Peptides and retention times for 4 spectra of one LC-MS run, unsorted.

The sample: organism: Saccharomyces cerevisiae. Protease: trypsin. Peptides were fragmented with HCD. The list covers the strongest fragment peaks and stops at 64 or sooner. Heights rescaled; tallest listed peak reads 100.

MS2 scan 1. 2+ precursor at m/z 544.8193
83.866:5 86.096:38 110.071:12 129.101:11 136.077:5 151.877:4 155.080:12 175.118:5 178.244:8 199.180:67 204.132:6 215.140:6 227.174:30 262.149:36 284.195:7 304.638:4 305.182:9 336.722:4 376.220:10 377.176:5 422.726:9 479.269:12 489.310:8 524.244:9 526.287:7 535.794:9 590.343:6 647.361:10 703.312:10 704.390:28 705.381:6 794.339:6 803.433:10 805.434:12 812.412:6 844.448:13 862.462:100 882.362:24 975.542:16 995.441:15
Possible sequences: {"ILGTGGTIASKA": "99%"}
Fragment ions: y3 at 305.182; y4 at 376.220; y5 at 489.310; y6 at 590.343; y7 at 647.361; y8 at 704.390; y9 at 805.434; y10 at 862.462; y11 at 975.542; b2 at 227.174; b3 at 284.195; y10-H2O at 844.448; y10-H2O(2+) at 422.726; y11-H2O(2+) at 479.269; a2 at 199.180; internal-TI at 215.140; immonium L/I at 86.096
Recorded at 61.5 min

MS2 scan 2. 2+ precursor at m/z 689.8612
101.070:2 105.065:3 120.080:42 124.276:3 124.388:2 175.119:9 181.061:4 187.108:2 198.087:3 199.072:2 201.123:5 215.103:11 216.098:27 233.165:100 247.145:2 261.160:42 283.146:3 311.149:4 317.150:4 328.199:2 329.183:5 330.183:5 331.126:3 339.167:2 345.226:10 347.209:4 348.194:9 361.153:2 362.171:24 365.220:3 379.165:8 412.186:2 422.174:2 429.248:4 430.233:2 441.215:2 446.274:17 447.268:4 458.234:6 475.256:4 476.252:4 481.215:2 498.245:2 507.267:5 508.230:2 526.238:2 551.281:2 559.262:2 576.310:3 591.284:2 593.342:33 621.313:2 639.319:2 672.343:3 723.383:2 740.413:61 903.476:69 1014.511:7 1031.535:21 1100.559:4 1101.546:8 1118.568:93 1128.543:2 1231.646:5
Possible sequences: {"FLSQYFFTGLR": "99%"}
Fragment ions: y1 at 175.119; y3 at 345.226; y4 at 446.274; y5 at 593.342; y6 at 740.413; y7 at 903.476; y8 at 1031.535; y9 at 1118.568; y10 at 1231.646; b2 at 261.160; b3 at 348.194; b4 at 476.252; b5 at 639.319; y3-NH3 at 328.199; y4-NH3 at 429.248; y6-NH3 at 723.383; y8-NH3 at 1014.511; y8-H2O(2+) at 507.267; y9-H2O at 1100.559; y9-NH3 at 1101.546; b3-H2O at 330.183; a2 at 233.165; internal-SQ-H2O at 198.087; internal-LS at 201.123; internal-SQ at 216.098; internal-LSQ at 329.183; internal-SQY-H2O at 361.153; internal-SQY at 379.165; immonium Q at 101.070; immonium F at 120.080
Recorded at 109.3 min

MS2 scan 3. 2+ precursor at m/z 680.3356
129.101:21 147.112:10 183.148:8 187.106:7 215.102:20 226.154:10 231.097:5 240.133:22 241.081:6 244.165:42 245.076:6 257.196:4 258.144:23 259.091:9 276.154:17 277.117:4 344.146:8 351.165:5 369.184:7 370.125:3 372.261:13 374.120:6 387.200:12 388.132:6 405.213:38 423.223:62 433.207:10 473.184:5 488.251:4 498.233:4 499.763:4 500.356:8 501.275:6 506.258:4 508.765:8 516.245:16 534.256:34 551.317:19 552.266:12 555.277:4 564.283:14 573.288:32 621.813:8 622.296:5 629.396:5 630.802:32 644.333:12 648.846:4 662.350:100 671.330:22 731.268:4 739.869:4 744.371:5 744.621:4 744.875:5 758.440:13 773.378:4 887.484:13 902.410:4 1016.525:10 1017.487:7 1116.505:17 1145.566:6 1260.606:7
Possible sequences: {"VDEEEEEKKPK": "99%"}
Fragment ions: y1 at 147.112; y2 at 244.165; y3 at 372.261; y4 at 500.356; y5 at 629.396; y6 at 758.440; y7 at 887.484; y8 at 1016.525; y8(2+) at 508.765; y9 at 1145.566; y9(2+) at 573.288; y10 at 1260.606; y10(2+) at 630.802; b2 at 215.102; b3 at 344.146; b4 at 473.184; b6 at 731.268; b9 at 1116.505; y1-H2O at 129.101; y2-H2O at 226.154; y8-H2O(2+) at 499.763; y9-H2O(2+) at 564.283; y10-NH3(2+) at 622.296; a2 at 187.106; precursor-H2O(2+) at 671.330; internal-EEE-H2O at 370.125; internal-DEE at 374.120; internal-EEE at 388.132
Recorded at 47.5 min

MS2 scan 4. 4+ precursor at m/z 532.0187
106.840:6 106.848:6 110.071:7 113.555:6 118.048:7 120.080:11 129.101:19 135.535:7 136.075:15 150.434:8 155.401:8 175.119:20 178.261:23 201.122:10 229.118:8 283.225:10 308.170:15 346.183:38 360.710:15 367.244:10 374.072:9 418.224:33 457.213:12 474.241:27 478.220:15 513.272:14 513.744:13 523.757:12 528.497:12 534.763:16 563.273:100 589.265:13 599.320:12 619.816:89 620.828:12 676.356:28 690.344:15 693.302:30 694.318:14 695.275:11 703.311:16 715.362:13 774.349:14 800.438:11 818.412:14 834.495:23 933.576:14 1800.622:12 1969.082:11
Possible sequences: {"VAHFANDRVDIIANDQGNR": "99%"}
Fragment ions: y1 at 175.119; y3 at 346.183; y4 at 474.241; y5 at 589.265; y6 at 703.311; y7 at 774.349; b3 at 308.170; b10(2+) at 563.273; b11(2+) at 619.816; b12(2+) at 676.356; y4-NH3 at 457.213; internal-DI-CO at 201.122; internal-DI at 229.118; immonium H at 110.071; immonium F at 120.080
Recorded at 67.3 min